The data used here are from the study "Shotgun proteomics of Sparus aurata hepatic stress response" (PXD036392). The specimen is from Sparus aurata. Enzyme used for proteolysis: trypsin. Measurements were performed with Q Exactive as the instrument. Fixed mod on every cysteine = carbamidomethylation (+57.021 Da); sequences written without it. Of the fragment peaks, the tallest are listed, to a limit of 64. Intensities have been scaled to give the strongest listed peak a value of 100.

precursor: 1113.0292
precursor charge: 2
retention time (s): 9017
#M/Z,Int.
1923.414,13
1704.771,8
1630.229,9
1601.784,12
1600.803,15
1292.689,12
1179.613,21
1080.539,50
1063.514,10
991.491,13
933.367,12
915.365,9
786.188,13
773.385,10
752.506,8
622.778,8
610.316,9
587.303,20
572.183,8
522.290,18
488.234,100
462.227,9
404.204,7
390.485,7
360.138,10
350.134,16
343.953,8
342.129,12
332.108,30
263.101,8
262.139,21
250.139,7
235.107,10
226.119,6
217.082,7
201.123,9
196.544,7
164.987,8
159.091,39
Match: SEDITEEELVGLMEQFVEK (probable)
PTMs: none | Molecular formula: C96H153N21O37S | Cleavages seen: 6 of 18 | Stretches of unproven order: S1-E2, I4-E8, G11-Q15, F16-K19
Peak assignments: y9 (1080.539); b3 (332.108); y10 (1179.613); y4 (522.290); b8 (933.367); y11 (1292.689); int(TEE-H2O) (342.129); y9-NH3 (1063.514); int(TEE) (360.138); b8-H2O (915.365); b2 (217.082)